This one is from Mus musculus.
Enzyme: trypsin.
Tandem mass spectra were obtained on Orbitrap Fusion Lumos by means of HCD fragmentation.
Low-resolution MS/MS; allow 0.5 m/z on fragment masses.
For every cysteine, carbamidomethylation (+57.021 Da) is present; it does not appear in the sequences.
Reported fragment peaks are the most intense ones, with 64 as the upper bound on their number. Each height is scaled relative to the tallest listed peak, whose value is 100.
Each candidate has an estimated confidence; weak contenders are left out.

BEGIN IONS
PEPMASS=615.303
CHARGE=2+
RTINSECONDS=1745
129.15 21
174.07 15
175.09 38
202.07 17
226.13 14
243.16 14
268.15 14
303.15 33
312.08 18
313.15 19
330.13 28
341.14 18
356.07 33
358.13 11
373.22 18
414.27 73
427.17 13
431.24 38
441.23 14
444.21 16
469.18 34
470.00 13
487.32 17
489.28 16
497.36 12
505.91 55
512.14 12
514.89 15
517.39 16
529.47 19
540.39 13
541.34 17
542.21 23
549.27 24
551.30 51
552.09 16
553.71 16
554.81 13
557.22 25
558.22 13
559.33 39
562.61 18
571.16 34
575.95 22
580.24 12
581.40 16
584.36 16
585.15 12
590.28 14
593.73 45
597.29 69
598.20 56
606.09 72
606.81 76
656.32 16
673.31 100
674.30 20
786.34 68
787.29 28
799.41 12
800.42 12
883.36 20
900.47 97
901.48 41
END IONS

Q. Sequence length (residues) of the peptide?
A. 10 residues in total.

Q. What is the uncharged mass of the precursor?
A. Mass (neutral) 1228.591 Da, computed as (m/z − 1.00728) × 2.

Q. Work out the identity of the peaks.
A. a2 at 174.07, y1 at 175.09, b2 at 202.07, y2 at 303.15, b3-H2O at 312.08, b3-NH3 at 313.15, b3 at 330.13, b4-NH3 at 427.17, y3 at 431.24, b4 at 444.21, y8^2 at 514.89, y4-H2O at 541.34, y4-NH3 at 542.21, b5 at 557.22, y4 at 559.33, precursor-H2O^2 at 606.09, y5-NH3 at 656.32, y5 at 673.31, y5 iso1 at 674.30, y6 at 786.34, y6 iso1 at 787.29, b7 at 799.41, y7 at 900.47, y7 iso1 at 901.48

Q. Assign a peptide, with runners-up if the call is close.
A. NSQNLNQQQR (confidence 99%)

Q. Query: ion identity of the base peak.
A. m/z 673.31 corresponds to y5, i.e. the last 5 residues (NQQQR), charge 1+.

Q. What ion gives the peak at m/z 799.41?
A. The ion b7 gives the peak at m/z 799.41; it corresponds to the first 7 residues (NSQNLNQ), charge 1+.

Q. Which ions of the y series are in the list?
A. y1, y2, y3, y4, y5, y6, y7 and y8.